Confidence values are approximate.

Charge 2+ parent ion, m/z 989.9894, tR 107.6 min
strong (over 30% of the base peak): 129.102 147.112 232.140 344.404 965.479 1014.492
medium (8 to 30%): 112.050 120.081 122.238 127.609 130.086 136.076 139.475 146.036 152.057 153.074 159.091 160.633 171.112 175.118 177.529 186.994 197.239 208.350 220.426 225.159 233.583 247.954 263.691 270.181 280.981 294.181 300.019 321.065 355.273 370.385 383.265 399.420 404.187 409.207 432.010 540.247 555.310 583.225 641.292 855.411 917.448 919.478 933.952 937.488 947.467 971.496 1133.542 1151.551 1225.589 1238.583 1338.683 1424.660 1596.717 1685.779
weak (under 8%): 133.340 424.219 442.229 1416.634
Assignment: LGVLGDWSHPYLTMDFK - 99%
Explained intensity: 55%; Cleavages seen: 14 of 16; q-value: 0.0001; Stretches of unproven order: L1-G2, G5-D6
Fragment matches:
  120.081 F immonium
  129.102 y1-H2O
  130.086 y1-NH3
  136.076 Y immonium
  147.112 y1
  159.091 W immonium
  171.112 b2
  270.181 b3
  294.181 y2
  383.265 b4
  409.207 y3
  540.247 y4
  555.310 b6
  641.292 y5
  855.411 y14++
  917.448 y7
  937.488 a9
  947.467 b9-H2O
  965.479 b9
  1014.492 y8
  1133.542 y9-H2O
  1151.551 y9
  1225.589 b11
  1238.583 y10
  1338.683 b12
  1424.660 y11
  1596.717 y13
  1685.779 b15

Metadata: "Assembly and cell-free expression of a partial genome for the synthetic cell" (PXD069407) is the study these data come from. Digestion of the proteins employed trypsin. MS instrument: Q Exactive.